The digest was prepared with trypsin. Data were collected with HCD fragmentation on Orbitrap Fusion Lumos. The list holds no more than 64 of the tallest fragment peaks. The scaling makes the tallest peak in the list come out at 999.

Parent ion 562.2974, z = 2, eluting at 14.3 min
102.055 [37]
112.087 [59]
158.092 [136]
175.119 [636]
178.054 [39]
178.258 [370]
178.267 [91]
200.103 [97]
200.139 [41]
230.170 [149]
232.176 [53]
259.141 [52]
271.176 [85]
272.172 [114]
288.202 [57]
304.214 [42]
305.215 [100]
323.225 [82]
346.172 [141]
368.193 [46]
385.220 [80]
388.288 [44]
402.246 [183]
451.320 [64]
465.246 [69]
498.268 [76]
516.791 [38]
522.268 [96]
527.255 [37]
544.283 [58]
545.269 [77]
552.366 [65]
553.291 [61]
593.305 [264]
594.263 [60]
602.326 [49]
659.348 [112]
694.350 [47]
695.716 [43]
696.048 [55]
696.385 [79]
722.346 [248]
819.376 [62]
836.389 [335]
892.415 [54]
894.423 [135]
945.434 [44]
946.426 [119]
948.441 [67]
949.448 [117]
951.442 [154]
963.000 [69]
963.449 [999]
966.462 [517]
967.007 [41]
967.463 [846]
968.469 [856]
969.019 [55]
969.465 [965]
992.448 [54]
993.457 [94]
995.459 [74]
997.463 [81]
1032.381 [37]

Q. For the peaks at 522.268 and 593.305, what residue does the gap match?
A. The gap is 71.037, which matches alanine (A), residue mass 71.037.

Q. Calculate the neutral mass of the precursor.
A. The neutral mass is 1122.580 Da, from (m/z − 1.00728) × 2.

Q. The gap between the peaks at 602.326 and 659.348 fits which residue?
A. The gap equals 57.022 and corresponds to glycine (G), which has a residue mass of 57.021.

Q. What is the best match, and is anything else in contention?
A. (+304.21)-C(+57.02)GAENIR (confident, 99%)

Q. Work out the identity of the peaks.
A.
- 175.119: y1
- 836.389: b5
- 593.305: b3
- 722.346: b4
- 402.246: y3
- 158.092: y1-NH3
- 659.348: y6
- 305.215: tag ion
- 522.268: b2
- 271.176: y2-NH3
- 385.220: y3-NH3
- 465.246: b1
- 553.291: parent-H2O(2+)
- 112.087: immonium R-NH3
- 288.202: y2
- 602.326: y5
- 694.350: a4
- 102.055: immonium E